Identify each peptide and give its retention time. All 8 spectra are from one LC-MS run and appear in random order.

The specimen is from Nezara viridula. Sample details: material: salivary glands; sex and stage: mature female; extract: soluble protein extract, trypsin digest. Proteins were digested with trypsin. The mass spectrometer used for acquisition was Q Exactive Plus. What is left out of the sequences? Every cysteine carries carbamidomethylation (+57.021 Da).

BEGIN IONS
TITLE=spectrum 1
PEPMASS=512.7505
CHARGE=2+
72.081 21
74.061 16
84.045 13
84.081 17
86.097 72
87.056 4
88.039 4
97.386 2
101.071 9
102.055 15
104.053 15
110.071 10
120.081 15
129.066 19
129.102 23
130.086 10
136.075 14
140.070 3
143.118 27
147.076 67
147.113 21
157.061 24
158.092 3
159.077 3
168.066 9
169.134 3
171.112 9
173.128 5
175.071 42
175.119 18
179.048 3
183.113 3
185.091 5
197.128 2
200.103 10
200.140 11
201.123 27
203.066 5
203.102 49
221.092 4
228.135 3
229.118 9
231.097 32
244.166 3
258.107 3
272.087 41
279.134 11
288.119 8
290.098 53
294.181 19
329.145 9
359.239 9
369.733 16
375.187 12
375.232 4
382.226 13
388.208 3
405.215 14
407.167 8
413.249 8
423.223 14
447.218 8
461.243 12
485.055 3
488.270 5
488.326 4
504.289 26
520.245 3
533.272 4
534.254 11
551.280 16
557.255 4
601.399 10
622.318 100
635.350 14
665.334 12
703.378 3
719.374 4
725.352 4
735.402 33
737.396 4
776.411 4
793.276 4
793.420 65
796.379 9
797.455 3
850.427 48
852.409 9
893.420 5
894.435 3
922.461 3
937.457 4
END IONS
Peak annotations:
147.113 → y1 +K
294.181 → y2 +F
423.223 → y3 +E
551.280 → y4 +Q
622.318 → y5 +A
735.402 → y6 +I
850.427 → y7 +D
937.457 → y8 +S
175.071 → b2 +SS
290.098 → b3 +D
129.102 → y1-H2O
130.086 → y1-NH3
405.215 → y3-H2O
533.272 → y4-H2O
534.254 → y4-NH3
157.061 → b2-H2O
272.087 → b3-H2O
147.076 → a2
200.103 → internal-AQ
201.123 → internal-DI-CO
203.066 → internal-SD
229.118 → internal-DI
258.107 → internal-QE
329.145 → internal-AQE
84.045 → Imm-E-H2O
84.081 → Imm-K-NH3
86.097 → Imm-L/I
88.039 → Imm-D
101.071 → Imm-Q
102.055 → Imm-E
120.081 → Imm-F
ID: SSDIAQEFK
Confidence: firm, 99%
RT (min): 22.5

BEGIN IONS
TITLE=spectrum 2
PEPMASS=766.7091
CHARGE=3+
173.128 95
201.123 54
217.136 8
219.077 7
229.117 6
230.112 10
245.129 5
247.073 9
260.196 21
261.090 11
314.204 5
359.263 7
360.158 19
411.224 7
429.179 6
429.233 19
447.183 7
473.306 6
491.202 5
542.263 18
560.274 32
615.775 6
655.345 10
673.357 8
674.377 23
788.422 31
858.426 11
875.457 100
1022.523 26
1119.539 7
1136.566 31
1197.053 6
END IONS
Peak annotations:
260.196 → y2 +IK
359.263 → y3 +V
473.306 → y4 +N
674.377 → y6 +SN
788.422 → y7 +N
875.457 → y8 +S
1022.523 → y9 +F
1136.566 → y10 +N
201.123 → b2 +SL
314.204 → b3 +I
429.233 → b4 +D
560.274 → b5 +M
673.357 → b6 +I
858.426 → y8-NH3
1119.539 → y10-NH3
411.224 → b4-H2O
542.263 → b5-H2O
655.345 → b6-H2O
173.128 → a2
217.136 → internal-MI-CO
219.077 → internal-DM-CO
229.117 → internal-ID
230.112 → internal-TQ
245.129 → internal-MI
247.073 → internal-DM
261.090 → internal-ME
360.158 → internal-IDM
ID: SLIDMIMETQNFSNSNNVIK
Confidence: firm, 99%
RT (min): 57.7

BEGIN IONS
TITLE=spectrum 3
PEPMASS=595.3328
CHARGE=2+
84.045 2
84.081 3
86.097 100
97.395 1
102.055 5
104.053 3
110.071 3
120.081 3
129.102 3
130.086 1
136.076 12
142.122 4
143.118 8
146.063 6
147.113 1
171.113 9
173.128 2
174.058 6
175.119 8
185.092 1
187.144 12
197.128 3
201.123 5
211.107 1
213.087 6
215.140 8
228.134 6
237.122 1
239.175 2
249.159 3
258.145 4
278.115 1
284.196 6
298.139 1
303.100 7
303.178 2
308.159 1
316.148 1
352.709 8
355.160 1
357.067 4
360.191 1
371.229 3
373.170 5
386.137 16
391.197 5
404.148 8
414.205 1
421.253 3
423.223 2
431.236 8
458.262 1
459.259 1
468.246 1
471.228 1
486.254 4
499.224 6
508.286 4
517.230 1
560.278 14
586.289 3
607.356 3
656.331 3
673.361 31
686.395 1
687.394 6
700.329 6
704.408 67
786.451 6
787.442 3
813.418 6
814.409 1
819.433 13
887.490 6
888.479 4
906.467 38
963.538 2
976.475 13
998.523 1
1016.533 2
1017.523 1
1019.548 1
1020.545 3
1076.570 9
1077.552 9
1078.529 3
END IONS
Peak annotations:
175.119 → y1 +R
421.253 → y3 +FV
508.286 → y4 +S
607.356 → y5 +V
704.408 → y6 +P
352.709 → y6(2+)
819.433 → y7 +D
906.467 → y8 +S
1019.548 → y9 +I
1076.570 → y10 +G
171.113 → b2 +LG
284.196 → b3 +I
371.229 → b4 +S
486.254 → b5 +D
686.395 → y6-H2O
468.246 → b5-H2O
143.118 → a2
458.262 → a5
173.128 → internal-IS-CO
185.092 → internal-DP-CO
197.128 → internal-PV
201.123 → internal-IS
213.087 → internal-DP
258.145 → internal-GIS
298.139 → internal-ISD-H2O
316.148 → internal-ISD
373.170 → internal-GISD
86.097 → Imm-L/I
120.081 → Imm-F
ID: LGISDPVSFVR
Confidence: firm, 99%
RT (min): 40.1

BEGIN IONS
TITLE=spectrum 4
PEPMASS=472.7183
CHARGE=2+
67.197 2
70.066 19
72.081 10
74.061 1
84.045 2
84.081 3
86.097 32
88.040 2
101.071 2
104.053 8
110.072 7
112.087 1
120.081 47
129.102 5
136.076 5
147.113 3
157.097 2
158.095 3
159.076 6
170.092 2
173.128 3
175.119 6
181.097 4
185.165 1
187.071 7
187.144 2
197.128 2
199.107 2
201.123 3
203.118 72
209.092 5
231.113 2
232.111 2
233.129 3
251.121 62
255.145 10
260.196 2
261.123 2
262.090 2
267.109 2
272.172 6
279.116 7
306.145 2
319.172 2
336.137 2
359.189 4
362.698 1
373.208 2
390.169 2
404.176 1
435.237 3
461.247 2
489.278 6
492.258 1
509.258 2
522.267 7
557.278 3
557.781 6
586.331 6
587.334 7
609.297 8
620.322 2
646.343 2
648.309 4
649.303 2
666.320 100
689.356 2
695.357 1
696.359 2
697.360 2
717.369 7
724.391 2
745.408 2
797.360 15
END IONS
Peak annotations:
175.119 → y1 +R
272.172 → y2 +P
435.237 → y3 +Y
522.267 → y4 +S
609.297 → y5 +S
666.320 → y6 +G
797.360 → y7 +M
279.116 → b2 +FM
336.137 → b3 +G
158.095 → y1-NH3
255.145 → y2-NH3
648.309 → y6-H2O
251.121 → a2
233.129 → internal-YP-CO
261.123 → internal-YP
70.066 → Imm-P
104.053 → Imm-M
112.087 → Imm-R-NH3
120.081 → Imm-F
136.076 → Imm-Y
ID: FMGSSYPR
Confidence: firm, 99%
Another precursor seems to contribute: EPPMGLGSR, charge 2, m/z 472.24; its peaks: y3 319.172, y5 489.278, y6 620.322, y7 717.369
RT (min): 20.5

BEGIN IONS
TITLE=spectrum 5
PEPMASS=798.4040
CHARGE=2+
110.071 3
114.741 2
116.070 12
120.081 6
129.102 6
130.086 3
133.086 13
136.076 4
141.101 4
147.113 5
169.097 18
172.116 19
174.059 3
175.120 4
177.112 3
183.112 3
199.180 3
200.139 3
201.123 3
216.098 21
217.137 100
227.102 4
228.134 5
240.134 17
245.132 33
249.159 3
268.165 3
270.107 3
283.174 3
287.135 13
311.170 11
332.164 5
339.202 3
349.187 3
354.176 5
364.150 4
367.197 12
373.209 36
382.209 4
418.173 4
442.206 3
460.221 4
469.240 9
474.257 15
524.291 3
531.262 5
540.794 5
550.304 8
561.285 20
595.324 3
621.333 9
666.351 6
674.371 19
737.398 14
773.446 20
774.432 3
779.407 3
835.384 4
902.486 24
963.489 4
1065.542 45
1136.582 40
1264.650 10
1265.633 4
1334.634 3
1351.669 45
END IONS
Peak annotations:
147.113 → y1 +K
373.209 → y3 +PE
474.257 → y4 +T
561.285 → y5 +S
674.371 → y6 +L
773.446 → y7 +V
902.486 → y8 +E
1065.542 → y9 +Y
1136.582 → y10 +A
1264.650 → y11 +Q
1351.669 → y12 +S
245.132 → b2 +MI
332.164 → b3 +S
460.221 → b4 +Q
531.262 → b5 +A
129.102 → y1-H2O
130.086 → y1-NH3
1334.634 → y12-NH3
442.206 → b4-H2O
217.137 → a2
183.112 → internal-IS-H2O
201.123 → internal-IS
216.098 → internal-SQ
227.102 → internal-PE
287.135 → internal-SQA
364.150 → internal-AYE
136.076 → Imm-Y
ID: MISQAYEVLSTPEK
Confidence: firm, 99%
RT (min): 33.7

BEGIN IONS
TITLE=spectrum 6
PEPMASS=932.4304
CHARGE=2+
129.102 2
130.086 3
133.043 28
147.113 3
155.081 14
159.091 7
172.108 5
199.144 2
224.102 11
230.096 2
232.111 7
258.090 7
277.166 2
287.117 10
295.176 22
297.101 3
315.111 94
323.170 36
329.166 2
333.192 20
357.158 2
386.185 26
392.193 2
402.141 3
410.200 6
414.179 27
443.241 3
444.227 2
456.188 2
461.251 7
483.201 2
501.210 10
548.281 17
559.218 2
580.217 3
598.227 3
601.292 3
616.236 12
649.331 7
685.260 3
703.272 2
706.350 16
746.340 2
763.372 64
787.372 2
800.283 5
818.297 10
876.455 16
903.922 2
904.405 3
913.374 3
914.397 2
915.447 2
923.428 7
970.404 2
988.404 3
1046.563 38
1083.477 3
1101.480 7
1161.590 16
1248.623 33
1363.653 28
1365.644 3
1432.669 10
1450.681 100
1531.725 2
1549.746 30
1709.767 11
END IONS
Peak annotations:
147.113 → y1 +K
333.192 → y2 +W
461.251 → y3 +Q
548.281 → y4 +S
649.331 → y5 +T
706.350 → y6 +G
763.372 → y7 +G
876.455 → y8 +L
1046.563 → y10 +IG
1161.590 → y11 +D
1248.623 → y12 +S
1363.653 → y13 +D
1450.681 → y14 +S
1549.746 → y15 +V
1709.767 → y16 +C
903.922 → y17(2+) +P
155.081 → b2 +GP
315.111 → b3 +C
414.179 → b4 +V
501.210 → b5 +S
616.236 → b6 +D
703.272 → b7 +S
818.297 → b8 +D
988.404 → b10 +IG
1101.480 → b11 +L
129.102 → y1-H2O
130.086 → y1-NH3
443.241 → y3-H2O
444.227 → y3-NH3
746.340 → y7-NH3
1432.669 → y14-H2O
1531.725 → y15-H2O
297.101 → b3-H2O
483.201 → b5-H2O
598.227 → b6-H2O
685.260 → b7-H2O
800.283 → b8-H2O
913.374 → b9-H2O
1083.477 → b11-H2O
287.117 → a3
386.185 → a4
923.428 → precursor-H2O(2+)
230.096 → internal-PC-CO
258.090 → internal-PC
357.158 → internal-PCV
559.218 → internal-PCVSD
133.043 → Imm-C(cam)
159.091 → Imm-W
ID: GPCVSDSDIGLGGTSQWK
Confidence: firm, 99%
RT (min): 33.0

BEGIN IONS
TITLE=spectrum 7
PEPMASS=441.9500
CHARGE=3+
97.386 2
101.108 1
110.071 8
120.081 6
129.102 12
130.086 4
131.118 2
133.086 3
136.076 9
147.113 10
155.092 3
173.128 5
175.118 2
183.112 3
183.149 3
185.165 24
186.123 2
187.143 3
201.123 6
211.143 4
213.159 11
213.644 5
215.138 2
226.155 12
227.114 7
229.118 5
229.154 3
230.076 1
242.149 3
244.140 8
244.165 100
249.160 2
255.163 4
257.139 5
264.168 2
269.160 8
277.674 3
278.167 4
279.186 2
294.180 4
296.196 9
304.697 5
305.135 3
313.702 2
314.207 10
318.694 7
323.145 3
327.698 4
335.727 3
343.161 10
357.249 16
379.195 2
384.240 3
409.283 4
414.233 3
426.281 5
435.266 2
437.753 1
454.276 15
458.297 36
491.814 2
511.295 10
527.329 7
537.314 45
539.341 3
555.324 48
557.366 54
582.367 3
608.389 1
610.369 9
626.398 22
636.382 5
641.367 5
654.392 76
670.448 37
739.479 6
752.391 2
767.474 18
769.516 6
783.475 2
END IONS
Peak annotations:
147.113 → y1 +K
244.165 → y2 +P
357.249 → y3 +L
458.297 → y4 +T
557.366 → y5 +V
279.186 → y5(2+)
670.448 → y6 +I
335.727 → y6(2+)
769.516 → y7 +V
244.140 → b2 +SR
454.276 → b4 +PL
555.324 → b5 +T
278.167 → b5(2+)
654.392 → b6 +V
327.698 → b6(2+)
767.474 → b7 +I
384.240 → b7(2+)
129.102 → y1-H2O
130.086 → y1-NH3
226.155 → y2-H2O
227.114 → b2-NH3
537.314 → b5-H2O
269.160 → b5-H2O(2+)
636.382 → b6-H2O
318.694 → b6-H2O(2+)
426.281 → a4
527.329 → a5
626.398 → a6
739.479 → a7
173.128 → internal-TV-CO
183.112 → internal-TV-H2O
183.149 → internal-PL-CO
185.165 → internal-VI-CO
187.143 → internal-LT-CO
201.123 → internal-TV
211.143 → internal-PL
213.159 → internal-VI
215.138 → internal-LT
296.196 → internal-LTV-H2O
314.207 → internal-LTV
101.108 → Imm-K
ID: SRPLTVIVTLPK
Confidence: firm, 99%
RT (min): 34.9

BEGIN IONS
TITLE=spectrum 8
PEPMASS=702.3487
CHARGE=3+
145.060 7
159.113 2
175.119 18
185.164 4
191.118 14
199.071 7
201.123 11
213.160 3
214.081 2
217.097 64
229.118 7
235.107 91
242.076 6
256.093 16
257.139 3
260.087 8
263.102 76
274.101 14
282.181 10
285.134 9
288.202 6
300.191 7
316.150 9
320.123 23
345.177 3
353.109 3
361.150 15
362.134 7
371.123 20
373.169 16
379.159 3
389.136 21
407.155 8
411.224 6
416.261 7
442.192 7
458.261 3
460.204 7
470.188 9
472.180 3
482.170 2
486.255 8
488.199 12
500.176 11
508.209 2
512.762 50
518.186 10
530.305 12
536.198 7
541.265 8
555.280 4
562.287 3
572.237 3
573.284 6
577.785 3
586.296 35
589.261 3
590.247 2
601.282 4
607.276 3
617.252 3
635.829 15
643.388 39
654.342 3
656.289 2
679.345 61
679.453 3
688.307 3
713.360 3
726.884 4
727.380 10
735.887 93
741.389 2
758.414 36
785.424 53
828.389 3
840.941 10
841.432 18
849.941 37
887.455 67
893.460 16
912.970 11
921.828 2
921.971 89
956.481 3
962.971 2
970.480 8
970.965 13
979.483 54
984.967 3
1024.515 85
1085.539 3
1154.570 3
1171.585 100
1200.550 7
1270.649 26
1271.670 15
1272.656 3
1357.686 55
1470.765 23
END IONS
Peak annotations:
175.119 → y1 +R
288.202 → y2 +L
416.261 → y3 +Q
530.305 → y4 +N
643.388 → y5 +L
758.414 → y6 +D
887.455 → y7 +E
1024.515 → y8 +H
512.762 → y8(2+)
1171.585 → y9 +F
586.296 → y9(2+)
1270.649 → y10 +V
635.829 → y10(2+)
1357.686 → y11 +S
679.345 → y11(2+)
1470.765 → y12 +L
735.887 → y12(2+)
785.424 → y13(2+) +V
849.941 → y14(2+) +E
893.460 → y15(2+) +S
921.971 → y16(2+) +G
979.483 → y17(2+) +D
263.102 → b2 +FD
320.123 → b3 +G
407.155 → b4 +S
536.198 → b5 +E
257.139 → y4-NH3(2+)
741.389 → y6-NH3
577.785 → y9-NH3(2+)
726.884 → y12-H2O(2+)
727.380 → y12-NH3(2+)
840.941 → y14-H2O(2+)
841.432 → y14-NH3(2+)
912.970 → y16-H2O(2+)
970.480 → y17-H2O(2+)
970.965 → y17-NH3(2+)
518.186 → b5-H2O
617.252 → b6-H2O
235.107 → a2
379.159 → a4
145.060 → internal-GS
185.164 → internal-VL-CO
201.123 → internal-LS
213.160 → internal-VL
229.118 → internal-EV
242.076 → internal-DGS-H2O
256.093 → internal-GSE-H2O
260.087 → internal-DGS
274.101 → internal-GSE
282.181 → internal-VLS-H2O
285.134 → internal-FH
300.191 → internal-VLS
316.150 → internal-SEV
373.169 → internal-GSEV
ID: FDGSEVLSVFHEDLNQLR
Confidence: firm, 99%
RT (min): 54.6